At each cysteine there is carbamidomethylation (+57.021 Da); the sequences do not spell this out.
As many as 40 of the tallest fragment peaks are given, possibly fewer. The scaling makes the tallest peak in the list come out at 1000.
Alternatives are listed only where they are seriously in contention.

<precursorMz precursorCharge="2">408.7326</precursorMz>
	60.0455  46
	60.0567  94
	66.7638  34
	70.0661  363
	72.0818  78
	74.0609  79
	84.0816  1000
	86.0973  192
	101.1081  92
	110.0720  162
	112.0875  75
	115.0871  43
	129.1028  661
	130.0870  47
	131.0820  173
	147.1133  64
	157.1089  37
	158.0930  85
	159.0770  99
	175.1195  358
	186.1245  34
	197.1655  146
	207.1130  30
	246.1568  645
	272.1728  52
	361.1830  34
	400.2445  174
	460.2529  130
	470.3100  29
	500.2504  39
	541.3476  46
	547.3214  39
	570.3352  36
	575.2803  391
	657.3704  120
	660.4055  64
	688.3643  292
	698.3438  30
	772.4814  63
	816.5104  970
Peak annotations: 175.12 = y1 +R | 246.16 = y2 +A | 361.18 = y3 +D | 460.25 = y4 +V | 575.28 = y5 +D | 688.36 = y6 +I | 157.11 = y1-H2O | 158.09 = y1-NH3 | 101.11 = a1 | 72.08 = imm. V | 84.08 = imm. K-NH3 | 86.10 = imm. L/I | 112.09 = imm. R-NH3
Candidate: KIDVDAR, probability 99%
Molecular formula: C34H61N11O12 | Calculated mass: 815.4501 Da | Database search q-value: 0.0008 | Precursor neutral mass: 815.451 Da

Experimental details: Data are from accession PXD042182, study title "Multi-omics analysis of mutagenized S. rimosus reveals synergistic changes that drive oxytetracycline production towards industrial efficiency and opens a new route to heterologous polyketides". The biological material was derived from Streptomyces rimosus subsp. rimosus. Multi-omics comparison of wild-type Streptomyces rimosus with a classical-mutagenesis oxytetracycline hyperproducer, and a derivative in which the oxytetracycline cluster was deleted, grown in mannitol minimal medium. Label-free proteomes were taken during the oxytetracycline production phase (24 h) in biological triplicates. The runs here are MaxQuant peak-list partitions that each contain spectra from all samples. Experimental condition: material: cells. Proteolysis: trypsin. Data acquired on Q Exactive HF. The software merged each recognised isotope cluster into one peak at charge 1.